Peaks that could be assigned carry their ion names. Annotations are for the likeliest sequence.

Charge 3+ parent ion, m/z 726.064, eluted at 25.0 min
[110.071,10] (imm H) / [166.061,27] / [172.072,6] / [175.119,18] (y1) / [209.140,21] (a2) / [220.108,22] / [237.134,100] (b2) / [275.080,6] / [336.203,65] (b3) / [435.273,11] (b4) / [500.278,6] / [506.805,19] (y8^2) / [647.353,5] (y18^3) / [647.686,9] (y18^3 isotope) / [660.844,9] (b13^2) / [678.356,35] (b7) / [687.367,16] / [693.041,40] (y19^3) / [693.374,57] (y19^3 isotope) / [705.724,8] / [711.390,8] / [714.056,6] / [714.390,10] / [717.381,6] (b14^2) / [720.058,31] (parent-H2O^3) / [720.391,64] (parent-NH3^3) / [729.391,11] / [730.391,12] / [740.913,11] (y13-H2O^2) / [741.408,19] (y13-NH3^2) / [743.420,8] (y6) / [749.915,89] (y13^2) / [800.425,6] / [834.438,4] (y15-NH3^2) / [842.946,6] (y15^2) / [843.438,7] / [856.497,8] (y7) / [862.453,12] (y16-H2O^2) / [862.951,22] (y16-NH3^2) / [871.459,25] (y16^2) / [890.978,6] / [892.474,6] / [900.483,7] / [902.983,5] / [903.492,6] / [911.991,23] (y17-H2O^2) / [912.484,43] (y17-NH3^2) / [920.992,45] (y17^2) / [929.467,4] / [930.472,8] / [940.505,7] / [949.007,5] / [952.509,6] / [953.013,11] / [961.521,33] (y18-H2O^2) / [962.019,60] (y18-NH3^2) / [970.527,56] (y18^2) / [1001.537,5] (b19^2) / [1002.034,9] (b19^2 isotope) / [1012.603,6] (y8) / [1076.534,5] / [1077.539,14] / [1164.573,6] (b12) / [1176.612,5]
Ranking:
1. VHVVGADGTGRDRIPAWITR - probable, 90%
PTMs: none
Chemical formula: C95H154N32O27
Calculated mass: 2175.1661 Da
Matched intensity: 80%
Bond coverage: 10 of 19
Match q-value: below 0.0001
Source protein: 1,4-alpha-glucan branching enzyme (Amuc_1751, B2UML3)
Location: 118-137
Taxon: Akkermansia muciniphila
Precursor neutral mass: 2175.170 Da
Likely interfering peptide: NGCVFEAPVQTER, charge 2, m/z 725.34; its peaks: b2 = 172.072 | b3 = 275.080 | y6 = 729.391 | y7 = 800.425 | y8 = 929.467 | y9 = 1076.534

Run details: The sample is from Akkermansia muciniphila ATCC BAA-835. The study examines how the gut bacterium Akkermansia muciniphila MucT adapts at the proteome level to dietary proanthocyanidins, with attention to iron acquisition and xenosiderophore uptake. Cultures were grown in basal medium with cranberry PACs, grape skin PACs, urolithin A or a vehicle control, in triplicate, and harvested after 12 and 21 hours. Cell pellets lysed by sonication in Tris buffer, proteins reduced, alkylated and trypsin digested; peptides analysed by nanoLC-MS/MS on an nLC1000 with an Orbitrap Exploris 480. Recorded for this sample: strain: MucT (ATCC BAA-835); material: cells; medium: basal medium; treatment: vehicle control; time: 12 h. The protease used was trypsin. These are HCD spectra acquired on Orbitrap Exploris 480.